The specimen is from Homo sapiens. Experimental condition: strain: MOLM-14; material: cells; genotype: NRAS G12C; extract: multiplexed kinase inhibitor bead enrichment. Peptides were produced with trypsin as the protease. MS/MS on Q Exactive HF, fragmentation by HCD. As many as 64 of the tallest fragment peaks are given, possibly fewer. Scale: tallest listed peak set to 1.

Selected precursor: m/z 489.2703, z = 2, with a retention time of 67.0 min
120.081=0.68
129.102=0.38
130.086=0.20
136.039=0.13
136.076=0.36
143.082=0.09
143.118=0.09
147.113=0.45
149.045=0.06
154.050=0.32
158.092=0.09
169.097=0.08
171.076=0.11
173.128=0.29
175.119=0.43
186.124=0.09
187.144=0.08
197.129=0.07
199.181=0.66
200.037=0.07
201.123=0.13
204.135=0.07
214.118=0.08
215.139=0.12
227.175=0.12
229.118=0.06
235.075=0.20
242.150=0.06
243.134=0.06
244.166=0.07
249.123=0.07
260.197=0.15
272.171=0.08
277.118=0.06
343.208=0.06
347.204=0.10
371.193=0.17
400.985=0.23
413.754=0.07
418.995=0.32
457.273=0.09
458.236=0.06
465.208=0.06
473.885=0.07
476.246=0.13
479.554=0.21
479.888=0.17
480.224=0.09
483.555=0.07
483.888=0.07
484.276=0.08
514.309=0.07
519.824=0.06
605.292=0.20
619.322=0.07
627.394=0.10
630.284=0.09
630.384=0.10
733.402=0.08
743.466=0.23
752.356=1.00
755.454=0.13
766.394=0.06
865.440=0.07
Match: SM(ox)IEQLIK
Probability correct: 90%
Elemental formula: C42H76N10O14S; Theoretical neutral mass: 976.5263 Da; Precursor error: -0.3 ppm; Intensity explained: 19%; Backbone bonds with an ion: 4 of 7; Source protein: Proteasome adapter and scaffold protein ECM29 (ECPAS, Q5VYK3); Residues: 731-738; Organism: Homo sapiens; Neutral mass: 976.526 Da; Residues whose order the peaks leave open: S1-M2, E4-L6
Peak labels: y1 at 147.113; y2 at 260.197; y5 at 630.384; y6 at 743.466; b2 at 235.075; y1-18 at 129.102; y1-17 at 130.086; b2-64 at 171.076; precursor-64(2+) at 457.273